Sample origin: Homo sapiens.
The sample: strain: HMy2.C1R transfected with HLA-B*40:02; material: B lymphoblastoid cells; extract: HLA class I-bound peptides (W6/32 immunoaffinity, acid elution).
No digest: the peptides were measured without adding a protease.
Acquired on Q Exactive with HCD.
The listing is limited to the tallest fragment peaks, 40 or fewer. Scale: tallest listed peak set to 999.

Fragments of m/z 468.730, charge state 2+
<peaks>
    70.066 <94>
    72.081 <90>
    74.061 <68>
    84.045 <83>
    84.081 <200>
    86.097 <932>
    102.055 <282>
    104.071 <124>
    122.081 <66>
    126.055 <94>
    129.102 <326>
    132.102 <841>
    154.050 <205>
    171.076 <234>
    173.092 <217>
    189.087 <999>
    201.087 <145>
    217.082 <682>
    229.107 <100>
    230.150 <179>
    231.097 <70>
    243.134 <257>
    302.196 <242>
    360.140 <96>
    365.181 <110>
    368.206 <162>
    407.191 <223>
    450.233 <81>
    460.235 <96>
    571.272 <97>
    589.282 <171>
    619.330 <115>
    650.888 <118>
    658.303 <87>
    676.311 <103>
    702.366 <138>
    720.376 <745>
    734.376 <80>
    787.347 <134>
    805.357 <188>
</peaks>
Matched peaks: 74.061 imm. T, 84.045 imm. E-H2O, 84.081 imm. K-NH3, 86.097 imm. L/I, 102.055 imm. E, 132.102 y1, 189.087 a2, 217.082 b2, 230.150 internal TK, 231.097 internal ET, 243.134 y2-H2O, 360.140 internal TEE, 619.330 y5, 658.303 b6-H2O, 676.311 b6, 702.366 y6-H2O, 720.376 y6, 787.347 b7-H2O, 805.357 b7
Assignment: SETKTEEL
Match confidence: 99%
Formula: C38H65N9O18 | Calculated mass: 935.4448 Da | Share of listed intensity explained: 67% | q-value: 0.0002 | From protein: Ras GTPase-activating protein-binding protein 2 (G3BP2, Q9UN86) | Protein positions: 202-209 | Taxon: Homo sapiens | Neutral mass: 935.445 Da | Order taken from the database: S1-E2, K4-E6